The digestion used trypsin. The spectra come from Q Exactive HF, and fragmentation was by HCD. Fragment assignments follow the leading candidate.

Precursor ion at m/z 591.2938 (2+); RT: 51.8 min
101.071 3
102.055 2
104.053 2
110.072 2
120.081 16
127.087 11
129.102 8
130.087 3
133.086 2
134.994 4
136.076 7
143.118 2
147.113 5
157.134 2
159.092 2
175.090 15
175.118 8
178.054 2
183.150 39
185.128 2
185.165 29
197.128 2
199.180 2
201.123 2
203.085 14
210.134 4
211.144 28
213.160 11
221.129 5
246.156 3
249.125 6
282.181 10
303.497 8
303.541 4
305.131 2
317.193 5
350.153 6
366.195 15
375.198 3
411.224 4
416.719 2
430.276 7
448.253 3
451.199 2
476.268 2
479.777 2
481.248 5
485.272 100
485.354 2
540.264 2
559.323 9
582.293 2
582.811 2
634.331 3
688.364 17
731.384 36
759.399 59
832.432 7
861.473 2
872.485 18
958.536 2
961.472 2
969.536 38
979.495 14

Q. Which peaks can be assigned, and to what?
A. [(731.384, "y6"), (120.081, "F immonium"), (175.090, "a2"), (366.195, "y6²⁺"), (979.495, "y8"), (203.085, "b2"), (175.118, "y1"), (832.432, "y7"), (350.153, "b3"), (481.248, "y8-H2O²⁺"), (634.331, "y5"), (448.253, "y4"), (246.156, "y2"), (104.053, "M immonium"), (451.199, "b4"), (416.719, "y7²⁺"), (159.092, "W immonium"), (582.293, "prec-H2O²⁺")]

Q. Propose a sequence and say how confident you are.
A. AMFTPWTTAR, probability 0.99

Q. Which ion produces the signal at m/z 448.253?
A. The ion y4 gives the peak at m/z 448.253; it corresponds to the last 4 residues (TTAR), charge 1+.

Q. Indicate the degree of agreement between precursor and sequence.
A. Taking 591.2922 as the calculated m/z, the error equals +2.6 ppm.

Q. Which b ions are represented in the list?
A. b2, b3 and b4.